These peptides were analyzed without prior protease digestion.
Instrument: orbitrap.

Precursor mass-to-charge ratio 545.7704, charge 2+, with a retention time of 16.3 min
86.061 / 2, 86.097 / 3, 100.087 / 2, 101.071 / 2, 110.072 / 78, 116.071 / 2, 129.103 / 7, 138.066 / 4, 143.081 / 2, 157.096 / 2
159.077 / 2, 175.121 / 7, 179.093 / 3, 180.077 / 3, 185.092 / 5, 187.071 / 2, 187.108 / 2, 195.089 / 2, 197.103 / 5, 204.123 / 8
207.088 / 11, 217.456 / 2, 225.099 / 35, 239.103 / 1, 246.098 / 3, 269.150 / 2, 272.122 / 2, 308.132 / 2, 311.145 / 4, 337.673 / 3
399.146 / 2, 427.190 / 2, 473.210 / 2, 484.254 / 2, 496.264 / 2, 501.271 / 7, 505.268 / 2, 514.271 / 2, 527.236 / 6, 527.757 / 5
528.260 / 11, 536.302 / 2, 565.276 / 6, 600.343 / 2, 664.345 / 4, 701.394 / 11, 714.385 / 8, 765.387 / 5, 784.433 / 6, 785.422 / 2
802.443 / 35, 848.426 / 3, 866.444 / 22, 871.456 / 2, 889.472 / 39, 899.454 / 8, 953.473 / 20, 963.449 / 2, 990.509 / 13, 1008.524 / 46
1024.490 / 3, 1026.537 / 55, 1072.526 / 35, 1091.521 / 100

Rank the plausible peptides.
HSTTVTAAM[Oxidation]R
Reliability: firm

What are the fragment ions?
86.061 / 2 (?), 86.097 / 3 (?), 100.087 / 2 (?), 101.071 / 2 (?), 110.072 / 78 (Imm-H), 116.071 / 2 (?), 129.103 / 7 (?), 138.066 / 4 (?), 143.081 / 2 (?), 157.096 / 2 (?)
159.077 / 2 (?), 175.121 / 7 (y1), 179.093 / 3 (?), 180.077 / 3 (?), 185.092 / 5 (?), 187.071 / 2 (?), 187.108 / 2 (?), 195.089 / 2 (?), 197.103 / 5 (a2), 204.123 / 8 (?)
207.088 / 11 (b2-H2O), 217.456 / 2 (?), 225.099 / 35 (b2), 239.103 / 1 (?), 246.098 / 3 (?), 269.150 / 2 (?), 272.122 / 2 (?), 308.132 / 2 (b3-H2O), 311.145 / 4 (?), 337.673 / 3 (?)
399.146 / 2 (?), 427.190 / 2 (b4), 473.210 / 2 (?), 484.254 / 2 (?), 496.264 / 2 (?), 501.271 / 7 (?), 505.268 / 2 (?), 514.271 / 2 (?), 527.236 / 6 (?), 527.757 / 5 (?)
528.260 / 11 (?), 536.302 / 2 (?), 565.276 / 6 (y5), 600.343 / 2 (y6-CH4SO), 664.345 / 4 (y6), 701.394 / 11 (y7-CH4SO), 714.385 / 8 (?), 765.387 / 5 (y7), 784.433 / 6 (?), 785.422 / 2 (?)
802.443 / 35 (y8-CH4SO), 848.426 / 3 (y8-H2O), 866.444 / 22 (y8), 871.456 / 2 (?), 889.472 / 39 (y9-CH4SO), 899.454 / 8 (?), 953.473 / 20 (y9), 963.449 / 2 (?), 990.509 / 13 (?), 1008.524 / 46 (?)
1024.490 / 3 (?), 1026.537 / 55 (?), 1072.526 / 35 (?), 1091.521 / 100 (?)

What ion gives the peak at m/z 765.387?
You are looking at y7 at m/z 765.387, which corresponds to the last 7 residues (TVTAAMR), charge 1+.

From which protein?
WD repeat and FYVE domain-containing protein 3 (WDFY3, Q8IZQ1), residues 1680 to 1689.